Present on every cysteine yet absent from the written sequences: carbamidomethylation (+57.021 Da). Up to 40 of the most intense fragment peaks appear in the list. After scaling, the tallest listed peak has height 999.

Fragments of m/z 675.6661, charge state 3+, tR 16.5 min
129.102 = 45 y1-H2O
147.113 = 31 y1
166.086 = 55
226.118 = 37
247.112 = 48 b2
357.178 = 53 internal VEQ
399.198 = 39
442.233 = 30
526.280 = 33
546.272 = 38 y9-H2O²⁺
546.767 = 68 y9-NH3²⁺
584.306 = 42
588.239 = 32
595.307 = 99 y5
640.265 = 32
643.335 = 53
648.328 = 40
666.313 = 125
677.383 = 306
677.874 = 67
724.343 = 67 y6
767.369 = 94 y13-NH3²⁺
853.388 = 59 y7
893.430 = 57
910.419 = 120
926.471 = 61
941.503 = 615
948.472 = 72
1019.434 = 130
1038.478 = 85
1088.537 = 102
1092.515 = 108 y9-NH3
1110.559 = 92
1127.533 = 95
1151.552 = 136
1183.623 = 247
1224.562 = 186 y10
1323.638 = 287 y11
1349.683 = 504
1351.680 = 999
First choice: VM(+15.99)VEQVVDQKEEPYSTK
Match probability: 90%
Explained intensity: 22%
Order not shown by the fragments: V1-M2, V3-V6, D8-K10, P13-T16

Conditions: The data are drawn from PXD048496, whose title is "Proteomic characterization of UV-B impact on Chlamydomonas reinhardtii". The biological material was derived from Chlamydomonas reinhardtii. Recorded for this sample: material: cells, membrane-enriched pellet; treatment: control (UV-B blocked); time: 16 h; medium: High Salt Medium. The protease here was trypsin. The mass spectrometer was Q Exactive HF.